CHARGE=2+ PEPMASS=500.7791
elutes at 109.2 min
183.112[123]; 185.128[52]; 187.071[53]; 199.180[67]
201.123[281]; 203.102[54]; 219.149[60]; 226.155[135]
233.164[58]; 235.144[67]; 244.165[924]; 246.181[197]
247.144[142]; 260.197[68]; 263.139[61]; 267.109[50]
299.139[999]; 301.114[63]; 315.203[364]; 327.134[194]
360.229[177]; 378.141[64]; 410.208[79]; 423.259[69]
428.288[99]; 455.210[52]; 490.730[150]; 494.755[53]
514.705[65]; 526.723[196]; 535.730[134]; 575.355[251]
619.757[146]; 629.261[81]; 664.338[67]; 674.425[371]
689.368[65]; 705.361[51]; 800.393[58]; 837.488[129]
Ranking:
* YYVFIAPK (prob. 99%)
Theoretical neutral mass: 999.5430 Da | Species: Chlorobaculum tepidum
Fragment matches: int IA (185.13), int VF-CO (219.15), y(2)-H2O (226.16), int YV-CO (235.14), y(2) (244.17), int VF (247.14), int YV (263.14), a(2) (299.14), y(3) (315.20), b(2) (327.13), int VFI (360.23), int YVF (410.21), y(4) (428.29), y(5) (575.36), y(6) (674.43), y(7) (837.49)

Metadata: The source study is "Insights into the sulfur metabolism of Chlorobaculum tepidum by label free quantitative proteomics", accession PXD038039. Derived from Chlorobaculum tepidum TLS. Conditions of this sample: material: whole cell lysate; time: 40 hours post incubation. Proteins were digested with trypsin. Fragment ions were generated by HCD.